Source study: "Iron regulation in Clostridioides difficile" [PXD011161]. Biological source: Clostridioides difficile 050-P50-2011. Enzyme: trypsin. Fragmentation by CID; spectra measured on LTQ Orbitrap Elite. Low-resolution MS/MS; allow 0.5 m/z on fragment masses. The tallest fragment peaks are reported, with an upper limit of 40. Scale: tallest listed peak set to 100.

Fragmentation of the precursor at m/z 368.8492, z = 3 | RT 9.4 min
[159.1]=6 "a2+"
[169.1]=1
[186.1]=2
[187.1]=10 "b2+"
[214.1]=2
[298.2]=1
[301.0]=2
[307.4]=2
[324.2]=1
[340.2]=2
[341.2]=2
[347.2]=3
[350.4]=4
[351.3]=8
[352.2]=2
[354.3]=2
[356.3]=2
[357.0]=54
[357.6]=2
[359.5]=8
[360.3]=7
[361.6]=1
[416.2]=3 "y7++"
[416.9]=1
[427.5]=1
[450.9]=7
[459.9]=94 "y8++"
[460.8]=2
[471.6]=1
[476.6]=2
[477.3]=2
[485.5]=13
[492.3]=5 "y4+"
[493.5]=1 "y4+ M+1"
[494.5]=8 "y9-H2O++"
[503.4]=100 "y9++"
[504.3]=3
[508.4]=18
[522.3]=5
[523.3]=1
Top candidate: VSSTTHPM[+15.9949]TK, 0.90
Elemental formula: C45H77N13O17S
Calculated monoisotopic mass: 1103.5281 Da
Error: -2.1 ppm
Explained intensity: 58%
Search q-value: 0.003
Protein match: Desulfoferrodoxin (rbo, A0AB74R5W3)
Precursor neutral mass: 1103.526 Da
Residues the ladder does not order: T4-H6, P7-K10